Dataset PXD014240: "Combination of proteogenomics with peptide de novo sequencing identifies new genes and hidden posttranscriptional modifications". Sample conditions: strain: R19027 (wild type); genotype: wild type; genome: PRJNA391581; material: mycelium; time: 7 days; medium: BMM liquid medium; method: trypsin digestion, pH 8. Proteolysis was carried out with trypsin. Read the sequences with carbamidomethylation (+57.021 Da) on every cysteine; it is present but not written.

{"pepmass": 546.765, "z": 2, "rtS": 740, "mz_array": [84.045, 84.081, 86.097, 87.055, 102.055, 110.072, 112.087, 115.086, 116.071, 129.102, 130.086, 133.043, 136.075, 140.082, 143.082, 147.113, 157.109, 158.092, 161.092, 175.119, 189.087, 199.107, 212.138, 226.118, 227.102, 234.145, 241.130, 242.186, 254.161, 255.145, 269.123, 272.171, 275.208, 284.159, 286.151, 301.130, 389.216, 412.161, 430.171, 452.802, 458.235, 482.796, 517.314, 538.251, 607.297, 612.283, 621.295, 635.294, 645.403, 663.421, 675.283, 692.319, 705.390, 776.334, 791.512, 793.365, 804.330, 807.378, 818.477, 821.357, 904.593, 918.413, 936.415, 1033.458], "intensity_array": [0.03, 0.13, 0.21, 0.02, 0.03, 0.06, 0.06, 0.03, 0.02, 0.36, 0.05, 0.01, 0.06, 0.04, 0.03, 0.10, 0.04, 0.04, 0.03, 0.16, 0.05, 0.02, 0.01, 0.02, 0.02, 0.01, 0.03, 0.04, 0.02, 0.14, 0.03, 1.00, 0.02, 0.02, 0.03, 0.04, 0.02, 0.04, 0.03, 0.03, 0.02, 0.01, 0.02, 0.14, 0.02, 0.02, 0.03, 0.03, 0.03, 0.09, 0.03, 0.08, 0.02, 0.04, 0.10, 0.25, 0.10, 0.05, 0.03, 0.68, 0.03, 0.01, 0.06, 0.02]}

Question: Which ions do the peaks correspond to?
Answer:
* 84.045 = E-H2O immonium
* 102.055 = E immonium
* 112.087 = R-NH3 immonium
* 136.075 = Y immonium
* 157.109 = y1-H2O
* 158.092 = y1-NH3
* 175.119 = y1
* 199.107 = EP-CO internal
* 227.102 = EP internal
* 254.161 = y2-H2O
* 255.145 = y2-NH3
* 269.123 = b2-NH3
* 272.171 = y2
* 286.151 = b2
* 458.235 = y4
* 538.251 = prec-NH3 2+
* 607.297 = a4
* 621.295 = y5
* 635.294 = b4
* 675.283 = b5-NH3
* 692.319 = b5
* 793.365 = a6
* 804.330 = b6-NH3
* 807.378 = y6
* 821.357 = b6
* 918.413 = b7
* 936.415 = y7

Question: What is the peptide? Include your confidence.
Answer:
  REWYGEPR (prob. 0.99)

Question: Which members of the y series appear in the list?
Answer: y1, y2, y4, y5, y6 and y7.